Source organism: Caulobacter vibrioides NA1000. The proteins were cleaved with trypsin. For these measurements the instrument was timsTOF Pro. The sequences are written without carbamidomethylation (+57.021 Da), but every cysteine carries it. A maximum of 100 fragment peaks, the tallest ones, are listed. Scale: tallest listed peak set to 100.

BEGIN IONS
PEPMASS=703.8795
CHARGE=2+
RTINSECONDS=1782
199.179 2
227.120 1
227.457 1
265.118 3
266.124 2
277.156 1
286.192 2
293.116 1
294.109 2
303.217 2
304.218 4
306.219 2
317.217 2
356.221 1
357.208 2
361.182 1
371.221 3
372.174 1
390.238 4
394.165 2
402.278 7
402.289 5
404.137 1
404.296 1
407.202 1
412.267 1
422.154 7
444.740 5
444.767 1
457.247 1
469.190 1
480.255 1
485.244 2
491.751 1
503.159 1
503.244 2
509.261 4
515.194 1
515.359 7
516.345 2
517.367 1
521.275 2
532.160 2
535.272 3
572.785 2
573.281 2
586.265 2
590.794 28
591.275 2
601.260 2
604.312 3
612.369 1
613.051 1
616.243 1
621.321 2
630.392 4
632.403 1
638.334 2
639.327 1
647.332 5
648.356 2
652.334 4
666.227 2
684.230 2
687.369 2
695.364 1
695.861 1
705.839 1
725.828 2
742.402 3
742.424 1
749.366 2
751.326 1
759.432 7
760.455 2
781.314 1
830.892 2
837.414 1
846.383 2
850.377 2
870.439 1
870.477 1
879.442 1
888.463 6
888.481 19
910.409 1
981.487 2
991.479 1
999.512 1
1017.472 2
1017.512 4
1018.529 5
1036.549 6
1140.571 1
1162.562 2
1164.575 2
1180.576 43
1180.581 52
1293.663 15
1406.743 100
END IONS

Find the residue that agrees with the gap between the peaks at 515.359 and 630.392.
The residue matching the gap of 115.033 is aspartate (D), residue mass 115.027.

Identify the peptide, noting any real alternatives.
LIYEEEDLVKR (99%)

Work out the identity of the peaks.
a2 199.179
y2-17 286.192
y2 303.217
y6-18^2 371.221
b3 390.238
y3 402.278
int. YEE 422.154
y7^2 444.740
int. EEED 503.159
y8^2 509.261
y4 515.359
y9^2 590.794
y5 630.392
y10-18^2 638.334
y10^2 647.332
p-17^2 695.364
p-17^2 13C 695.861
y6-17 742.402
y6 759.432
y7-18 870.477
y7 888.481
y8-18 999.512
y8 1017.512
y9-18 1162.562
y9 1180.581
y10 1293.663
p 1406.743

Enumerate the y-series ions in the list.
y2, y3, y4, y5, y6, y7, y8, y9 and y10.

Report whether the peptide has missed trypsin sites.
1, located after K10.

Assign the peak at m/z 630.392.
You are looking at y5 at m/z 630.392, which corresponds to the last 5 residues (DLVKR), charge 1+.